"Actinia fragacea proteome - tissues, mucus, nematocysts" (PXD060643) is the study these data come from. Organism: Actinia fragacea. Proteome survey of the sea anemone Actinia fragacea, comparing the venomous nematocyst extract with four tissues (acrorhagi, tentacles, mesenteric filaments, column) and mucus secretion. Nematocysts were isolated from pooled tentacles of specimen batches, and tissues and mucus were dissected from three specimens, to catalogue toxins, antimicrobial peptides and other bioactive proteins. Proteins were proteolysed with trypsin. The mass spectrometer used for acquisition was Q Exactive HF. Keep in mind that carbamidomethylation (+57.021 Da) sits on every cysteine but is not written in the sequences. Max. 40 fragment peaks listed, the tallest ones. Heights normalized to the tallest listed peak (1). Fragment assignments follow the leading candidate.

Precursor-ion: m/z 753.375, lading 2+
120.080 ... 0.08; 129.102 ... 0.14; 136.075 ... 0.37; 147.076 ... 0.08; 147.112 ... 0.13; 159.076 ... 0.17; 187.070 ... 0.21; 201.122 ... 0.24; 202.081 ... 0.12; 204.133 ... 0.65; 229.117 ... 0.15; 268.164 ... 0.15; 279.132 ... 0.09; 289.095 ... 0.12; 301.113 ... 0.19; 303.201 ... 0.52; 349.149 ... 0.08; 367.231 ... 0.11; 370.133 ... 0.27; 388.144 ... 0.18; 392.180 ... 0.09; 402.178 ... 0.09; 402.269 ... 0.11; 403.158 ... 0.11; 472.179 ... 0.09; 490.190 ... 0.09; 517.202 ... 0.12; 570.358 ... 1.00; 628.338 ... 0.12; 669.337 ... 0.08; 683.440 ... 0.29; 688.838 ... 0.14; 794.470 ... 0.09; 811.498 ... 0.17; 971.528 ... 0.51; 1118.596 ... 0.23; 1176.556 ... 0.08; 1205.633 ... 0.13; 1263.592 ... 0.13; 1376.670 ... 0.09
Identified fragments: 120.080 = imm(F); 129.102 = y1-H2O; 147.112 = y1; 159.076 = a2; 187.070 = b2; 202.081 = int(NS); 204.133 = y2; 268.164 = int(PAV); 289.095 = int(CQ); 301.113 = b3; 303.201 = y3; 349.149 = int(NSF); 367.231 = int(PAVV); 370.133 = b4-H2O; 388.144 = b4; 402.178 = int(CQL); 402.269 = y4; 517.202 = b5-H2O; 570.358 = y6; 683.440 = y7; 794.470 = y8-NH3; 811.498 = y8; 971.528 = y9; 1118.596 = y10; 1205.633 = y11
Best hit: DANSFCQLPAVVGK, confident
Modified residues: only the fixed ones; Elemental formula: C65H104N18O21S; Bond coverage: 11 of 13; Source protein: Actinia tenebrosa protease inhibitors (A0A6P8HC43); Precursor neutral mass: 1504.735 Da; Cleavage: one end was not made by the enzyme